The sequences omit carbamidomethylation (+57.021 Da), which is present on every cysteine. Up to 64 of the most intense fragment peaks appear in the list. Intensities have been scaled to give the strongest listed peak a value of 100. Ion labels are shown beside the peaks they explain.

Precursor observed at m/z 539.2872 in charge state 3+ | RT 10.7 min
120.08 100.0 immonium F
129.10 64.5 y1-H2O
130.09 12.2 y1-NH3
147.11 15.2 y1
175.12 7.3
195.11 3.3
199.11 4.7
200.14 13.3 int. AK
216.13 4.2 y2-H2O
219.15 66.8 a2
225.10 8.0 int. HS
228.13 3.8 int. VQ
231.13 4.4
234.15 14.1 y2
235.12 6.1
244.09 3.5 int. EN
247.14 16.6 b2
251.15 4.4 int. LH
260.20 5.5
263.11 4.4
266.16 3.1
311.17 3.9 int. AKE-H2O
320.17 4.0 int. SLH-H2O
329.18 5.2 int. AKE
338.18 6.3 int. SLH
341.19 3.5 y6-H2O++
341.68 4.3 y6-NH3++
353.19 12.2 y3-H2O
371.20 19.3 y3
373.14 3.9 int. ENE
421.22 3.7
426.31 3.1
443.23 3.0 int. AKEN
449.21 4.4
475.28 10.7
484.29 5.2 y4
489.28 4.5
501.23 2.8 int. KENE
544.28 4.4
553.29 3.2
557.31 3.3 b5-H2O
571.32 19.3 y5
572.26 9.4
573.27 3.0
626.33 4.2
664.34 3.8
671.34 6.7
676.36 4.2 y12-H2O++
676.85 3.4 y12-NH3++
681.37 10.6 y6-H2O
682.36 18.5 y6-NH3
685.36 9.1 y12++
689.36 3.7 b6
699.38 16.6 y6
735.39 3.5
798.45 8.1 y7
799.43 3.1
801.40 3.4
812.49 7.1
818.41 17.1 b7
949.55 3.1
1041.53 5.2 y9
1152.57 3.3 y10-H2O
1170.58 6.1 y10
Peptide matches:
1. FVAKENEVQSLHSK [near certain, 99%]
Modified residues: none | Formula: C71H114N20O23 | Calculated monoisotopic mass: 1614.8366 Da | Backbone bonds with an ion: 11 of 13 | Protein's organism: Homo sapiens

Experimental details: This sample is of Homo sapiens origin. The sample: strain: Panc-1; material: pancreatic ductal adenocarcinoma cells; treatment: pull-down with bait Flag-PAI-1; extract: anti-Flag immunoprecipitate. Proteins were subjected to digestion with trypsin. Setup: Q Exactive Plus, HCD.